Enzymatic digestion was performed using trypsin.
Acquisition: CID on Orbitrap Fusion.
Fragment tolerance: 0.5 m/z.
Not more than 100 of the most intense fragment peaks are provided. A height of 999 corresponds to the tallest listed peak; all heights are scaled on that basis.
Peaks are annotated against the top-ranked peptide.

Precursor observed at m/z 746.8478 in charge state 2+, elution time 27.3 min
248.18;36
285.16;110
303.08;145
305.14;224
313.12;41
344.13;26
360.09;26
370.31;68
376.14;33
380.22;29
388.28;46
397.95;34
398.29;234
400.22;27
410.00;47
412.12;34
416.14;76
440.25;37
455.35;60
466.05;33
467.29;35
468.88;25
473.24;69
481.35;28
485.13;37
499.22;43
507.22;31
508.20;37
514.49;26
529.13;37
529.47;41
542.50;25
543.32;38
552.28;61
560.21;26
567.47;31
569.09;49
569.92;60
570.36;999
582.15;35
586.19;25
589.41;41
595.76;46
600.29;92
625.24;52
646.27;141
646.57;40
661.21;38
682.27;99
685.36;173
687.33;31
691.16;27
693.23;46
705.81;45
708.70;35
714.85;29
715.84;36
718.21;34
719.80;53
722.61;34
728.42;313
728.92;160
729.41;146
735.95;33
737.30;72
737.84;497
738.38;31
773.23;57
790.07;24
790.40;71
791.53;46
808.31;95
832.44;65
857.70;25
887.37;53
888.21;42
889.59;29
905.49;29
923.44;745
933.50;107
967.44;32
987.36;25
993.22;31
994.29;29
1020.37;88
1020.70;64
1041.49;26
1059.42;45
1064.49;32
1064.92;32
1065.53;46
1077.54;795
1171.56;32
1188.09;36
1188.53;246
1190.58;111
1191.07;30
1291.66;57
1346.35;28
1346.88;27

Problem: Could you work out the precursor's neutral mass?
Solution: Take the m/z, subtract 1.00728, multiply what remains by 2, and you get 1491.681 Da.

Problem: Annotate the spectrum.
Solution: [(248.18, "y2+"), (305.14, "y3+"), (376.14, "y4+"), (570.36, "y6+"), (685.36, "y7+"), (832.44, "y8+"), (933.50, "y9+"), (1077.54, "y11+"), (1190.58, "y12+"), (1291.66, "y13+"), (646.27, "y13++"), (303.08, "b3+"), (416.14, "b4+"), (560.21, "b6+"), (808.31, "b8+"), (923.44, "b9+"), (1188.53, "b12+"), (552.28, "y6-H2O+"), (285.16, "b3-H2O+"), (398.29, "b4-H2O+"), (543.32, "b6-NH3+"), (790.40, "b8-H2O+"), (1171.56, "b12-NH3+"), (388.28, "a4+"), (1020.37, "y10+ or b10+"), (737.84, "precursor-H2O++"), (791.53, "b8-H2O+ isotope")]

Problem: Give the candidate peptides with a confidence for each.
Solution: SNTIGSTM(+15.99)DPPAGTK
P(correct): 0.99
Other contenders: n/a

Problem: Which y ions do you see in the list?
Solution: y2, y3, y4, y6, y7, y8, y9, y11, y12 and y13.

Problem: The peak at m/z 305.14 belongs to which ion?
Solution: Peak m/z 305.14 -> y3+: the last 3 residues (GTK), charge 1+.

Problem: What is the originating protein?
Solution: Uncharacterized protein (AB1Y20_004177, A0AB34J760), residues 211 to 225.